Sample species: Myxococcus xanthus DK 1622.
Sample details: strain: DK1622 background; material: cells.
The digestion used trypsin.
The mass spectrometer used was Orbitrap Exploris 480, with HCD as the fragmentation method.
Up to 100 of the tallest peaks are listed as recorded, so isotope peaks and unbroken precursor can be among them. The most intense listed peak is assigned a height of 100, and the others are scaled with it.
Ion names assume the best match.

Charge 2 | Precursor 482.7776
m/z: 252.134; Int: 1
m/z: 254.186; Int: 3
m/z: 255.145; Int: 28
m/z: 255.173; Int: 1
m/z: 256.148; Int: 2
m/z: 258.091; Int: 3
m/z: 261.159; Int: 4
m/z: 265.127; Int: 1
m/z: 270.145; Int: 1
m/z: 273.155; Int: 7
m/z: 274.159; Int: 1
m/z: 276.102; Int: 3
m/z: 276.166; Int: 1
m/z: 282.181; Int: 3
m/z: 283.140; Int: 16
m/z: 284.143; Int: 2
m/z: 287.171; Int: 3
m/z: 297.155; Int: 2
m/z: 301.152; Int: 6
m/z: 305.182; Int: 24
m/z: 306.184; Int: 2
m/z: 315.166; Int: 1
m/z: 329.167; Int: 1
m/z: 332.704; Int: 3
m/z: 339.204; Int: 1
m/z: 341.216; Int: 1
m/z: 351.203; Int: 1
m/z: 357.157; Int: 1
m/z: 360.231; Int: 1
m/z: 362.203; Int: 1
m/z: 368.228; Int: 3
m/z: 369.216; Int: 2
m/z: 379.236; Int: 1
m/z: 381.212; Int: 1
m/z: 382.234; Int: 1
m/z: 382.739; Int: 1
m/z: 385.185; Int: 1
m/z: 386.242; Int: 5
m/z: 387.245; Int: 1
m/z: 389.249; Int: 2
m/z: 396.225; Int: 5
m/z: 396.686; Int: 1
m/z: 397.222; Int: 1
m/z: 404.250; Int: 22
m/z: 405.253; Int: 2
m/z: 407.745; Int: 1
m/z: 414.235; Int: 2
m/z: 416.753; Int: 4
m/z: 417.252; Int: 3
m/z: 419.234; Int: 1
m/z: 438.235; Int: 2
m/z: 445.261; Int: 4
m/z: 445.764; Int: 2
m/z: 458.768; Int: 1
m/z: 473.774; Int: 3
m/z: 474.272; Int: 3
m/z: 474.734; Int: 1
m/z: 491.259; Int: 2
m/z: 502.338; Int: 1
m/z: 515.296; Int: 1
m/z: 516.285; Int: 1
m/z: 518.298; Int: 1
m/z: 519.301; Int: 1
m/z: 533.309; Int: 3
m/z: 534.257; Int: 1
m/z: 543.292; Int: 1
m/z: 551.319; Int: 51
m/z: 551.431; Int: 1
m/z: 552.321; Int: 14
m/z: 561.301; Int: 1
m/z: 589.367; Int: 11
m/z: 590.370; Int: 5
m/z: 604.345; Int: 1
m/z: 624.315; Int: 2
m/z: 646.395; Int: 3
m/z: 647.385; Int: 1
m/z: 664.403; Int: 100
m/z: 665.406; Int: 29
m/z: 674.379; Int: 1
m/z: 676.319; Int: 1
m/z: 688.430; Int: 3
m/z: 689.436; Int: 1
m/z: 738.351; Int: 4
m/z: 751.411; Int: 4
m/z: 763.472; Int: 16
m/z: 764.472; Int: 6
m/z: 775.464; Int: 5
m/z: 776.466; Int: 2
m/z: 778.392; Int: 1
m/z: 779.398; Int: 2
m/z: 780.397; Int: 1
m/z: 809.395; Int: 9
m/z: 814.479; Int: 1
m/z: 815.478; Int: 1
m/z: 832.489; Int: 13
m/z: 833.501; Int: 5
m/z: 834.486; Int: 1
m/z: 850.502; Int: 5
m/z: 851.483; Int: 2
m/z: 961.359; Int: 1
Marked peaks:
* 305.182 = y3
* 404.250 = y4
* 551.319 = y5
* 276.166 = y5^2
* 664.403 = y6
* 332.704 = y6^2
* 763.472 = y7
* 850.502 = y8
* 301.152 = b4
* 414.235 = b5
* 561.301 = b6
* 287.171 = y3-H2O
* 386.242 = y4-H2O
* 533.309 = y5-H2O
* 646.395 = y6-H2O
* 832.489 = y8-H2O
* 416.753 = y8-H2O^2
* 445.261 = y9-H2O^2
* 283.140 = b4-H2O
* 396.225 = b5-H2O
* 543.292 = b6-H2O
* 273.155 = a4
* 473.774 = prec-H2O^2
* 261.159 = internal LF
* 360.231 = internal VLF
* 417.252 = internal LFVG
* 274.159 = a4+i
* 284.143 = b4-H2O+i
* 306.184 = y3+i
* 387.245 = y4-H2O+i
* 405.253 = y4+i
* 445.764 = y9-H2O^2+i
* 474.272 = prec-H2O^2+i
* 552.321 = y5+i
* 665.406 = y6+i
* 764.472 = y7+i
Ranking:
1) GGSVLFVGTK, 0.99
Mods: none; Formula: C44H73N11O13; Calculated mass: 963.5389 Da; Precursor error: +1.8 ppm; Share of listed intensity explained: 72%; Cleavages seen: 6 of 9; Taxon: Myxococcus xanthus; Order not fixed by the main ion series: G8-K10